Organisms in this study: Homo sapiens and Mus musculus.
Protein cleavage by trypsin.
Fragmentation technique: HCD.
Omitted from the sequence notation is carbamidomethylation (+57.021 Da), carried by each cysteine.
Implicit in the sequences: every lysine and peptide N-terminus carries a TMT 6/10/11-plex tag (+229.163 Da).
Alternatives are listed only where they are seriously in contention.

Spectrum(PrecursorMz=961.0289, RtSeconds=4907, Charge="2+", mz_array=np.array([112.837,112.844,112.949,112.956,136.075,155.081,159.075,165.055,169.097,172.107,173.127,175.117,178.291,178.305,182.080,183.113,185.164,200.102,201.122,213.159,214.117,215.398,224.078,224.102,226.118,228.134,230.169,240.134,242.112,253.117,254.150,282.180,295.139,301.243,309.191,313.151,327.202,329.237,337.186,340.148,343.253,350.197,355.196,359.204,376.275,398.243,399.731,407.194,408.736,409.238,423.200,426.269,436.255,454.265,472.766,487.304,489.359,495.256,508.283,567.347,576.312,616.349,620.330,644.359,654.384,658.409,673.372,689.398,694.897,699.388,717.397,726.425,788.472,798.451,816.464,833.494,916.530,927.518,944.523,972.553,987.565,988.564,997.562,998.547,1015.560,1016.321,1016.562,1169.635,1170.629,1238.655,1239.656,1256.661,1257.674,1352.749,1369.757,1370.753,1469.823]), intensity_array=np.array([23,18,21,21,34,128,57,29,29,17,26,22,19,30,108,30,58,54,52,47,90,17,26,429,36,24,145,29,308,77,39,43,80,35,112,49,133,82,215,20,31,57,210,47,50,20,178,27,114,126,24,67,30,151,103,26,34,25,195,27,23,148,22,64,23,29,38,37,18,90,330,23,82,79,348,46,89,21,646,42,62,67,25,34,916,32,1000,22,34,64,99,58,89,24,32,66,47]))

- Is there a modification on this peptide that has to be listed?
  No, there is none to report.

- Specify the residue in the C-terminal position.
  Tyrosine, Y.

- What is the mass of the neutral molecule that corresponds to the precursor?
  Computed: 1920.043 Da. Method: (m/z − 1.00728) × 2.

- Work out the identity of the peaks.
  1016.562 -> b(8) iso1, 1015.560 -> b(8), 944.523 -> b(7), 224.102 -> int PGS-H2O, 816.464 -> b(6), 717.397 -> b(5), 242.112 -> int PGS, 355.196 -> int PGSL, 454.265 -> int PGSLV, 616.349 -> b(4), 230.169 -> cleaved tag, 182.080 -> y(1), 699.388 -> b(5)-H2O, 1257.674 -> b(11) iso1, 916.530 -> a(7), 329.237 -> b(1), 788.472 -> a(6), 798.451 -> b(6)-H2O, 253.117 -> y(2), 988.564 -> a(8) iso1, 1238.655 -> b(11)-H2O, 987.565 -> a(8), 1256.661 -> b(11), 313.151 -> int APGS, 689.398 -> a(5), 226.118 -> int APG, 301.243 -> a(1), 136.075 -> immonium Y, 1369.757 -> b(12), 567.347 -> int PGSLVI, 487.304 -> b(3), 1169.635 -> b(10), 340.148 -> y(3)

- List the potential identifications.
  {"VGTETVQAPGSLVISAY": "99%"}

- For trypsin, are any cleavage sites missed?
  Zero missed sites.

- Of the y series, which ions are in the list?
  y1, y2 and y3.